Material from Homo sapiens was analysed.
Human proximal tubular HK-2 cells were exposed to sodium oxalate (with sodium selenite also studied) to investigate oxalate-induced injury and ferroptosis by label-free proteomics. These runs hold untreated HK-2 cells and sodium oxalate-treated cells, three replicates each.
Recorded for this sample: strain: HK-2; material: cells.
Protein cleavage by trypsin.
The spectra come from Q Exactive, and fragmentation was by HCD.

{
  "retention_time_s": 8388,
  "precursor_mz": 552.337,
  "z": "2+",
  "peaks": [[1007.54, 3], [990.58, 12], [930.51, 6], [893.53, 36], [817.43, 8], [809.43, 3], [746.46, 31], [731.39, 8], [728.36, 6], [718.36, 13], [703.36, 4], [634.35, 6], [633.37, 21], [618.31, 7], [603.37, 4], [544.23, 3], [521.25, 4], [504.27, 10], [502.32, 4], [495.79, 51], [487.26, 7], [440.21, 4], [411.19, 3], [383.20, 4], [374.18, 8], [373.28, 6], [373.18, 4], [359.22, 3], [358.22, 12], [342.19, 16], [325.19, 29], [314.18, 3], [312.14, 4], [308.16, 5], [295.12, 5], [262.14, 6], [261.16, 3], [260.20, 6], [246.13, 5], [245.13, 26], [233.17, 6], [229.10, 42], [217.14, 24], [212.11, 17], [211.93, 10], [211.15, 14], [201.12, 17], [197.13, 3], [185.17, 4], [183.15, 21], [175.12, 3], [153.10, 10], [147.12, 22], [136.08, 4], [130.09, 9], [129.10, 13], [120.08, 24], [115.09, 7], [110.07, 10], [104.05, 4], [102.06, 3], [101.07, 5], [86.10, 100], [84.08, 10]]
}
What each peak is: 147.12: y1, 260.20: y2, 373.28: y3, 502.32: y4, 633.37: y5, 746.46: y6, 893.53: y7, 990.58: y8, 495.79: y8^2+, 211.15: b2, 731.39: b6, 129.10: y1-H2O, 130.09: y1-NH3, 183.15: a2, 217.14: PF-CO internal, 245.13: PF internal, 374.18: IME internal, 487.26: IMEL internal, 521.25: FIME internal, 84.08: imm. K-NH3, 86.10: imm. L/I, 102.06: imm. E, 104.05: imm. M, 120.08: imm. F
Sequence: LPFIMELLK (confident)
Modifications: none
Calculated mass: 1102.6460 Da
Intensity explained: 59%
Backbone bonds with an ion: 8 of 8
Source protein: Ubiquitin carboxyl-terminal hydrolase isozyme L5 (UCHL5, Q9Y5K5)
Taxon: Homo sapiens
Neutral mass: 1102.659 Da
Residues the ladder does not order: none